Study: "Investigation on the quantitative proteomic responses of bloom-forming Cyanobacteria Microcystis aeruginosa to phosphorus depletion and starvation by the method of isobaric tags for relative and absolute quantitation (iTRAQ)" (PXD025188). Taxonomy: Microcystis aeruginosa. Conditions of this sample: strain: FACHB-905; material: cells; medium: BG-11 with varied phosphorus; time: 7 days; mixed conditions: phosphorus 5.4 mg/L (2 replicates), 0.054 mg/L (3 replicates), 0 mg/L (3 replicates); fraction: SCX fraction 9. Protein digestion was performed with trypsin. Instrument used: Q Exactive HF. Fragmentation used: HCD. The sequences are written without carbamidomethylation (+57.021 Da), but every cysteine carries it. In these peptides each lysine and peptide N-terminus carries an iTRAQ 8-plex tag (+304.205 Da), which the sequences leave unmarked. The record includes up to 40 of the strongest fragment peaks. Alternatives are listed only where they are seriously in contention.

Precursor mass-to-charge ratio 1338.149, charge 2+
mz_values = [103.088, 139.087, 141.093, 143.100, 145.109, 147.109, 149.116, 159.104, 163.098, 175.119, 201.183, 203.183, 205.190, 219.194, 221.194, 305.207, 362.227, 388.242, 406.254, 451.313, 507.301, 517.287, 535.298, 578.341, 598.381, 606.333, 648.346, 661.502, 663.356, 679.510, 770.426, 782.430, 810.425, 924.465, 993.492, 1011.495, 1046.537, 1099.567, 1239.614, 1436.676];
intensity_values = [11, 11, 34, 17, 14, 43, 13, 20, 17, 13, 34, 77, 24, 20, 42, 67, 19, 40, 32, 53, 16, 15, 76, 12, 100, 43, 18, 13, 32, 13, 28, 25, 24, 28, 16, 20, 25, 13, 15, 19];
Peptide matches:
* TEAGFNSIN(deam)SSTDFEGDFK (confidence 0.95)
Monoisotopic mass: 2674.2860 Da
Share of listed intensity explained: 50%
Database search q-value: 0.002
Observed mass: 2674.283 Da
Ion assignments:
| m/z | ion |
|---|---|
| 451.313 | y_1 |
| 598.381 | y_2 |
| 770.426 | y_4 |
| 1046.537 | y_6 |
| 1436.676 | y_10 |
| 406.254 | b_1 |
| 535.298 | b_2 |
| 606.333 | b_3 |
| 663.356 | b_4 |
| 810.425 | b_5 |
| 924.465 | b_6 |
| 1011.495 | b_7 |
| 1239.614 | b_9 |
| 517.287 | b_2-18 |
| 993.492 | b_7-18 |
| 507.301 | a_2 |
| 578.341 | a_3 |
| 782.430 | a_5 |